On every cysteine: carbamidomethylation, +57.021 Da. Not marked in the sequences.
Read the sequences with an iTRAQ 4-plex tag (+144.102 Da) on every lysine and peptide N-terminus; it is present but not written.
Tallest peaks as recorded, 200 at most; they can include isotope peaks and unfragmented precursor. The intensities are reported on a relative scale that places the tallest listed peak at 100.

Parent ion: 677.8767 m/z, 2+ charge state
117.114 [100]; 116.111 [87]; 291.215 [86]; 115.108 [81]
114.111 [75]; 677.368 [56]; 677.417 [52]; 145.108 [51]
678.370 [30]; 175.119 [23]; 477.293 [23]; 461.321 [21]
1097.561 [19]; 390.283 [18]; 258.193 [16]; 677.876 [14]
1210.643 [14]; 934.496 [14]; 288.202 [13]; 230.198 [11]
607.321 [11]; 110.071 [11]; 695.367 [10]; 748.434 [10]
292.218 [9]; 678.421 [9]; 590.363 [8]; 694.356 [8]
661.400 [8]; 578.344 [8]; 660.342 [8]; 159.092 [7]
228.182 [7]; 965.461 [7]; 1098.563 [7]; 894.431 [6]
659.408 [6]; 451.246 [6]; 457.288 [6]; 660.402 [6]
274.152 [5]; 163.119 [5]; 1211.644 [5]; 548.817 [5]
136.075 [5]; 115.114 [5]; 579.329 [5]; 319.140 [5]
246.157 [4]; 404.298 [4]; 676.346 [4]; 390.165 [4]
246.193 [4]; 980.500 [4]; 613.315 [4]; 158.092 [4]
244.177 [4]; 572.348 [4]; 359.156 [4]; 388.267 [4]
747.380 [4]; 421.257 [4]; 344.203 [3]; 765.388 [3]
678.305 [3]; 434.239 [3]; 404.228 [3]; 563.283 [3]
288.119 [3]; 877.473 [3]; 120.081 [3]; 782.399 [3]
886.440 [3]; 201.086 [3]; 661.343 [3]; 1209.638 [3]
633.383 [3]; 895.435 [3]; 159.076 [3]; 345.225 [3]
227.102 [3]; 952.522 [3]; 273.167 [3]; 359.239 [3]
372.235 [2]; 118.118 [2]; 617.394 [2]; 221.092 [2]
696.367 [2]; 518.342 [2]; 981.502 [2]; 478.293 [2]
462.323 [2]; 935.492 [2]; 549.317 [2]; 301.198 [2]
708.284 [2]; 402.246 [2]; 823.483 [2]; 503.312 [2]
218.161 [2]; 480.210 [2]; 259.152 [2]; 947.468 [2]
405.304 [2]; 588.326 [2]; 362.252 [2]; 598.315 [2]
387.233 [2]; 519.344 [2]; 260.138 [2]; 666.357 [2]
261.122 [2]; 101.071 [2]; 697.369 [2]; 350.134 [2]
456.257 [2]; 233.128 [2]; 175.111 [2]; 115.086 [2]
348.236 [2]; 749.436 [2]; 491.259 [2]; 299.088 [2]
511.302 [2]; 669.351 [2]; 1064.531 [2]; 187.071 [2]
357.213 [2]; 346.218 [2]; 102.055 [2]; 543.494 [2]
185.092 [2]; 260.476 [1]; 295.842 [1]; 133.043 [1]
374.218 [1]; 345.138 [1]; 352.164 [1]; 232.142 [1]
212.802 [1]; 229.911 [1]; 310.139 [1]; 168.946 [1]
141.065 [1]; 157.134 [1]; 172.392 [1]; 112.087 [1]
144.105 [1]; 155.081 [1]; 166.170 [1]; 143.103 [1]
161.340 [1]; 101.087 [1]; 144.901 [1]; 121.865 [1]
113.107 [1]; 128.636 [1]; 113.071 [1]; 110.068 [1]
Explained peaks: y1 at 291.215; y2 at 390.283; y3 at 461.321; y4 at 590.363; y5 at 661.400; y6 at 748.434; y7 at 877.473; y8 at 934.496; y9 at 1097.561; b1 at 258.193; b2 at 421.257; b4 at 607.321; b5 at 694.356; b6 at 765.388; b7 at 894.431; b8 at 965.461; b9 at 1064.531; y4-H2O at 572.348; b6-H2O at 747.380; b8-H2O at 947.468; a1 at 230.198; a4 at 579.329; a5 at 666.357; parent++ at 677.876; int(SA-H2O) at 141.065; int(SA) at 159.076; int(GE) at 187.071; int(AE) at 201.086; int(YG) at 221.092; int(ESA) at 288.119; int(GESA) at 345.138; int(YGE) at 350.134; int(SAEA) at 359.156; imm E at 102.055; imm Y at 136.075; whole tag at 145.108; tag reporter at 114.111; tag reporter at 115.108; tag reporter at 115.114; tag reporter at 116.111; tag reporter at 117.114; tag reporter isotope at 118.118; y1 isotope at 292.218; y3 isotope at 462.323; y6 isotope at 749.436; b7 isotope at 895.435; y8 isotope at 935.492; y9 isotope at 1098.563
What it could be:
  IYGESAEAVK: 0.99
Molecular formula: C55[13C]6H99N13[15N]2O19 | Calculated monoisotopic mass: 1353.7384 Da | Precursor mass error: +0.4 ppm | Intensity explained: 59% | Protein: RNA-binding protein FXR1 (Fxr1, Q61584) | Protein positions: 264-273 | Taxon: Mus musculus | Observed mass: 1353.739 Da

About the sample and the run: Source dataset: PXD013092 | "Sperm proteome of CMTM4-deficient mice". The specimen is from Mus musculus. Pooled sperm proteins reduced with DTT, alkylated with iodoacetamide, trypsin digested overnight, iTRAQ labelled; analysed on a Q Exactive. The digest was prepared with trypsin. MS instrument: Q Exactive.